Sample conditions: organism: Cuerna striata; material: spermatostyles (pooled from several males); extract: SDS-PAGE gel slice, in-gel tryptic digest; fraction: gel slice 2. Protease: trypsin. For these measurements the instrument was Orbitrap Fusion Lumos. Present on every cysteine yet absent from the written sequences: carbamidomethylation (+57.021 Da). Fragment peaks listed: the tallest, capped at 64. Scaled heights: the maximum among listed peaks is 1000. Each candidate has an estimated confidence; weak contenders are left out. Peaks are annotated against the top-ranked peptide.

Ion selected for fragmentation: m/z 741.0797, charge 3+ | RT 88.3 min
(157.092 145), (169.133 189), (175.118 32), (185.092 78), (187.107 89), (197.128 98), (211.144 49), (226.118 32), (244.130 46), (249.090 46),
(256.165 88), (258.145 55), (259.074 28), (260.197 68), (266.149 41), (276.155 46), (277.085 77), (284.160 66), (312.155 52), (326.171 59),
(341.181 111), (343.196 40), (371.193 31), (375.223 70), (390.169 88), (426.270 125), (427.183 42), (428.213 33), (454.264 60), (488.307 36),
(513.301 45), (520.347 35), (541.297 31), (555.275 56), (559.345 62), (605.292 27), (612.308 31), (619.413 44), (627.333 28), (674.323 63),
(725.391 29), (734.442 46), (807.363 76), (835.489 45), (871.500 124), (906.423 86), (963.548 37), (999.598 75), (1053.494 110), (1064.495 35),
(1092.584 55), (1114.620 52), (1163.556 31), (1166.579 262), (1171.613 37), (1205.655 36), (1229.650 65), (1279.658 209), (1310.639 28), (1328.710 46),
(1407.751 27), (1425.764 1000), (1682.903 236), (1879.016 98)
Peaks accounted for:
  260.197 y2
  520.347 y4
  619.413 y5
  734.442 y6
  871.500 y7
  999.598 y8
  1114.620 y9
  1229.650 y10
  1328.710 y11
  1425.764 y12
  1682.903 y15
  1879.016 y17
  256.165 b3
  343.196 b4
  1407.751 y12-H2O
  226.118 internal-VSG-H2O
  244.130 internal-VSG
  258.145 internal-SGL
  266.149 internal-VSP-H2O
  284.160 internal-VSP
  312.155 internal-PVD
  341.181 internal-PVSG
  371.193 internal-SPVS
  427.183 internal-PVDD
  454.264 internal-PVSGL
  555.275 internal-PVDDK
Call: GVVSPVSGLPVDDKHDVFLLK, 99%
Elemental formula: C102H165N25O30 | Precursor mass error: +0.8 ppm | Intensity explained: 50% | Bond coverage: 13 of 20 | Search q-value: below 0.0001 | Protein match: Uncharacterized protein (g.18179, A0A1B6FYU9) | Neutral mass: 2220.217 Da